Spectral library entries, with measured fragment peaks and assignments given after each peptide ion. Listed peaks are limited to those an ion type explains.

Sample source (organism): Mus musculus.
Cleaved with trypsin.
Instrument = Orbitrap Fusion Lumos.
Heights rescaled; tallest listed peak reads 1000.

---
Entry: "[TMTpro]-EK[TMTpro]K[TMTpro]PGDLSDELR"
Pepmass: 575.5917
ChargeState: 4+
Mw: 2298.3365
data:
  - [112.087, 63, "R-NH3 immonium"]
  - [158.092, 96, "y1-NH3"]
  - [175.118, 723, "y1"]
  - [271.176, 79, "y2-NH3"]
  - [288.202, 891, "y2"]
  - [305.214, 300, "tag ion"]
  - [433.625, 80, "b3(3+)"]
  - [434.257, 111, "b1"]
  - [732.387, 627, "y6"]
  - [904.433, 79, "y8"]
  - [1001.487, 479, "y9"]
  - [1150.173, 1000, "precursor(2+)"]
  - [1270.859, 74, "a3"]
  - [1567.959, 313, "b6"]
  - [1883.101, 310, "b9"]
  - [2012.140, 210, "b10"]
Confidence: 0.99

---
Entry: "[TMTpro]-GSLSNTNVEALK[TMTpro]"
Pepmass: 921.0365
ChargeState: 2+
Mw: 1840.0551
data:
  - [214.118, 18, "internal NV"]
  - [216.098, 30, "internal NT"]
  - [300.156, 20, "internal VEA"]
  - [305.214, 288, "tag ion"]
  - [334.242, 26, "a1"]
  - [362.236, 236, "b1"]
  - [414.200, 20, "internal NVEA"]
  - [417.173, 18, "internal SNTN"]
  - [421.273, 84, "a2"]
  - [431.257, 38, "b2-H2O"]
  - [449.268, 448, "b2"]
  - [451.320, 1000, "y1"]
  - [534.358, 174, "a3"]
  - [544.341, 41, "b3-H2O"]
  - [562.352, 407, "b3"]
  - [564.404, 435, "y2"]
  - [621.390, 49, "a4"]
  - [631.375, 40, "b4-H2O"]
  - [635.441, 546, "y3"]
  - [649.385, 328, "b4"]
  - [735.433, 57, "a5"]
  - [745.416, 56, "b5-H2O"]
  - [746.475, 84, "y4-H2O"]
  - [763.427, 415, "b5"]
  - [764.485, 410, "y4"]
  - [836.482, 66, "a6"]
  - [846.463, 51, "b6-H2O"]
  - [863.553, 184, "y5"]
  - [864.475, 242, "b6"]
  - [912.031, 86, "precursor-H2O(2+)"]
  - [950.524, 96, "a7"]
  - [960.508, 117, "b7-H2O"]
  - [977.596, 183, "y6"]
  - [978.517, 657, "b7"]
  - [1049.593, 143, "a8"]
  - [1059.573, 29, "b8-H2O"]
  - [1077.587, 498, "b8"]
  - [1175.657, 19, "y8-NH3"]
  - [1178.633, 58, "a9"]
  - [1188.616, 39, "b9-H2O"]
  - [1189.608, 120, "b9-NH3"]
  - [1192.684, 113, "y8"]
  - [1206.629, 575, "b9"]
  - [1249.671, 37, "a10"]
  - [1259.658, 37, "b10-H2O"]
  - [1262.696, 23, "y9-NH3"]
  - [1277.666, 484, "b10"]
  - [1279.719, 149, "y9"]
  - [1362.753, 38, "a11"]
  - [1373.734, 42, "b11-NH3"]
  - [1390.751, 277, "b11"]
  - [1392.793, 43, "y10"]
  - [1479.831, 39, "y11"]
Confidence: 0.99

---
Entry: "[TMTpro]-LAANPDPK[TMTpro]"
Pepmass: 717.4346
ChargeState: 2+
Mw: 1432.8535
data:
  - [305.214, 122, "tag ion"]
  - [390.304, 102, "a1"]
  - [418.298, 253, "b1"]
  - [451.320, 74, "y1"]
  - [461.341, 11, "a2"]
  - [489.336, 191, "b2"]
  - [532.378, 21, "a3"]
  - [548.373, 1000, "y2"]
  - [560.373, 144, "b3"]
  - [646.421, 45, "a4"]
  - [663.399, 30, "y3"]
  - [674.416, 263, "b4"]
  - [742.443, 11, "y4-H2O"]
  - [760.453, 192, "y4"]
  - [771.468, 19, "b5"]
  - [874.494, 33, "y5"]
  - [886.494, 293, "b6"]
  - [945.531, 18, "y6"]
  - [1016.572, 30, "y7"]
Confidence: 0.99